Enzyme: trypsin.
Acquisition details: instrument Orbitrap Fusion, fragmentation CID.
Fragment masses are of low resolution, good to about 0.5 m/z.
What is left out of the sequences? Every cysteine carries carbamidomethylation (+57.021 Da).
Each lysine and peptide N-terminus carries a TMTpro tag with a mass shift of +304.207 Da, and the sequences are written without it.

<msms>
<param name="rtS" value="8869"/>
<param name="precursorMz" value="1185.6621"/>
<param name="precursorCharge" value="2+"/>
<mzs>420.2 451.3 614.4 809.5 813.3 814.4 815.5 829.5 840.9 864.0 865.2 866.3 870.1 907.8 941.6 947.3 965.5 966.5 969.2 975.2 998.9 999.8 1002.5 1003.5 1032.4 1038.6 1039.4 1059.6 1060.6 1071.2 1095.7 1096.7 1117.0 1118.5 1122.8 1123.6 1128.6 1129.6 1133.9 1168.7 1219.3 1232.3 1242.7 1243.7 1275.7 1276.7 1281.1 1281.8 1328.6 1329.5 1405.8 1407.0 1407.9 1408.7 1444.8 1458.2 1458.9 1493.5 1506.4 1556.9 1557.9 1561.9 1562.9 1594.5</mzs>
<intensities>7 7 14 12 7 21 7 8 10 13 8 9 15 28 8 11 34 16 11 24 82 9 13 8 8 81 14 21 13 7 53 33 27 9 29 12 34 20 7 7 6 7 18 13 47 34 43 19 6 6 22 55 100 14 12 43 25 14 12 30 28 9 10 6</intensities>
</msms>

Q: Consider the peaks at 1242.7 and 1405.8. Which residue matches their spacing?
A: It works out to 163.1, which fits tyrosine (Y) (residue mass 163.1).

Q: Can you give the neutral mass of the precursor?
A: 2369.310 Da; that is (m/z − 1.00728) times 2.

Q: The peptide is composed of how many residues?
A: Length: 15 residues.

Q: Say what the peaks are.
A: 451.3 y1 +K, 614.4 y2 +Y, 814.4 y4 +SL, 1095.7 y7 +PAI, 1242.7 y8 +F, 1405.8 y9 +Y, 1561.9 y11 +GV, 420.2 b1 +D, 809.5 b4 +IFE, 965.5 b6 +GV, 1128.6 b7 +Y, 1275.7 b8 +F, 1556.9 b11 +PAI, 815.5 y4 isotope, 966.5 b6 isotope, 1096.7 y7 isotope, 1129.6 b7 isotope, 1243.7 y8 isotope, 1276.7 b8 isotope, 1557.9 b11 isotope, 1562.9 y11 isotope

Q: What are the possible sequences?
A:
#1 DIFEGVYFPAISLYK (confidence 0.99)

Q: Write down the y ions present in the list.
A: y1, y2, y4, y7, y8, y9 and y11.